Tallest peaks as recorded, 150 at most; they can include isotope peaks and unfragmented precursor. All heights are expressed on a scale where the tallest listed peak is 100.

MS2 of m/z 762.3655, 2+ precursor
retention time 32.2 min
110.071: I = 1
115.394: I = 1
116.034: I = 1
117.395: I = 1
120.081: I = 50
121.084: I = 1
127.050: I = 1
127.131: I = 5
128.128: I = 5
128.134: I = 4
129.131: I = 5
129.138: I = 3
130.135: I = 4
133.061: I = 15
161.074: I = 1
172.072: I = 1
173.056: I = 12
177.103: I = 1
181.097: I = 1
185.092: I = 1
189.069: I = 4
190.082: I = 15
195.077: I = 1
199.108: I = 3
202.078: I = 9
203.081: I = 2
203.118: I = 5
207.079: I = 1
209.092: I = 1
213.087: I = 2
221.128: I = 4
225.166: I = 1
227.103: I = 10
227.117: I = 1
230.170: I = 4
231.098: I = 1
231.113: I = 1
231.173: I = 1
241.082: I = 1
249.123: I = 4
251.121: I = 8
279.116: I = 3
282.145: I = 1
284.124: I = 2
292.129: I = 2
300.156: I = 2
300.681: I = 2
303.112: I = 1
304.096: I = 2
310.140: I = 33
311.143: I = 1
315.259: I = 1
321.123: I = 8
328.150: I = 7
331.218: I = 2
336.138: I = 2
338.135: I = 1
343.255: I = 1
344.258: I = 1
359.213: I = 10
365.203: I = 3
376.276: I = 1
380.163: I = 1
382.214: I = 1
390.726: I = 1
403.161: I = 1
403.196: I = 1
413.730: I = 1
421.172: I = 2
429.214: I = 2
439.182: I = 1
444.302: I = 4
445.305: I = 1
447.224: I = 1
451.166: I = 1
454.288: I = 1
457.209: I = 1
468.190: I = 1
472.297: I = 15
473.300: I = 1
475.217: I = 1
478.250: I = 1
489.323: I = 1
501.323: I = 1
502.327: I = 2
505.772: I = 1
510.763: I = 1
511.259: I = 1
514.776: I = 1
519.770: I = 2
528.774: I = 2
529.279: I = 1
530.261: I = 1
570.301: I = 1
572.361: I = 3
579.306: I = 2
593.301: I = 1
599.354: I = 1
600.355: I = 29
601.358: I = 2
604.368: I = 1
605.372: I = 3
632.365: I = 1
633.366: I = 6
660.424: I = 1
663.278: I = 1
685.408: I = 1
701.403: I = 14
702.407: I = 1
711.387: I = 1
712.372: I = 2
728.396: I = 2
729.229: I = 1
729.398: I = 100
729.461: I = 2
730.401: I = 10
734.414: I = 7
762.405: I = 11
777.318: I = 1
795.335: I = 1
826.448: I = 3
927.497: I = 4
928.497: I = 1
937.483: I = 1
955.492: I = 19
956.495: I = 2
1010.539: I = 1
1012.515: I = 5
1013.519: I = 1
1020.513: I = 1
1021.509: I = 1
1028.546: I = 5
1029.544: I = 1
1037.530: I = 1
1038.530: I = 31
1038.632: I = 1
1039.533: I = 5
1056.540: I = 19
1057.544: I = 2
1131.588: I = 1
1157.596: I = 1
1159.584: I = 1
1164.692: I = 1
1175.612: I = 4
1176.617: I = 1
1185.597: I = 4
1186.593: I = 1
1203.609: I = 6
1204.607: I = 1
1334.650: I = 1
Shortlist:
1. (tmt)-EIQEPETFMGN: 99%
Elemental formula: C63[13C]4H103N14[15N]O23S; Calculated monoisotopic mass: 1522.7176 Da; Precursor mass error: -0.8 ppm; Cleavages seen: 10 of 10; Source protein: Amidophosphoribosyltransferase (purF, A0A0N0ZXU1); Location: 97-107; Observed mass: 1522.716 Da; Specificity: one end was not made by the enzyme
Interpreted peaks: 116.034 -> y(1)-NH3+; 120.081 -> imm(F); 121.084 -> imm(F) M+1; 127.131 -> reporter; 128.128 -> reporter; 128.134 -> reporter; 129.131 -> reporter; 129.138 -> reporter; 130.135 -> reporter; 133.061 -> y(1)+; 161.074 -> internal MG-CO; 172.072 -> y(2)-H2O+; 173.056 -> y(2)-NH3+; 189.069 -> internal MG; 190.082 -> y(2)+; 199.108 -> internal EP-CO; 209.092 -> internal EP-H2O; 213.087 -> internal ET-H2O; 221.128 -> internal TF-CO; 227.103 -> internal EP; 230.170 -> whole tag; 231.098 -> internal ET; 231.113 -> internal TF-H2O; 231.173 -> whole tag M+1; 249.123 -> internal TF; 251.121 -> internal FM-CO; 279.116 -> internal FM; 303.112 -> y(3)-H2O+; 304.096 -> y(3)-NH3+; 310.140 -> internal PET-H2O; 311.143 -> internal PET-H2O M+1; 321.123 -> y(3)+; 328.150 -> internal PET; 331.218 -> a(1)+; 336.138 -> internal FMG; 359.213 -> b(1)+; 380.163 -> internal TFM; 444.302 -> a(2)+; 445.305 -> a(2)+ M+1; 451.166 -> y(4)-NH3+; 454.288 -> b(2)-H2O+; 468.190 -> y(4)+; 472.297 -> b(2)+; 473.300 -> b(2)+ M+1; 475.217 -> internal PETF; 572.361 -> a(3)+; 600.355 -> b(3)+; 601.358 -> b(3)+ M+1; 663.278 -> internal PETFMG; 701.403 -> a(4)+; 702.407 -> a(4)+ M+1; 711.387 -> b(4)-H2O+; 712.372 -> b(4)-NH3+; 729.398 -> b(4)+; 730.401 -> b(4)+ M+1; 777.318 -> y(7)-H2O+; 795.335 -> y(7)+; 826.448 -> b(5)+; 927.497 -> a(6)+; 928.497 -> a(6)+ M+1; 937.483 -> b(6)-H2O+; 955.492 -> b(6)+; 956.495 -> b(6)+ M+1; 1028.546 -> a(7)+; 1029.544 -> a(7)+ M+1; 1038.530 -> b(7)-H2O+; 1039.533 -> b(7)-H2O+ M+1; 1056.540 -> b(7)+; 1057.544 -> b(7)+ M+1; 1175.612 -> a(8)+; 1176.617 -> a(8)+ M+1; 1185.597 -> b(8)-H2O+; 1186.593 -> b(8)-H2O+ M+1; 1203.609 -> b(8)+; 1204.607 -> b(8)+ M+1; 1334.650 -> b(9)+

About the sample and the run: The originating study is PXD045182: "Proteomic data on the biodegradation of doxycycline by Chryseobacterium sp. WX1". Taxon: Chryseobacterium sp. P567. Sample details: strain: WX1; material: cells; time: 24 h; medium: doxycycline degradation medium. For digestion, trypsin was used. Instrument used: Orbitrap Exploris 480. Fragmentation used: HCD.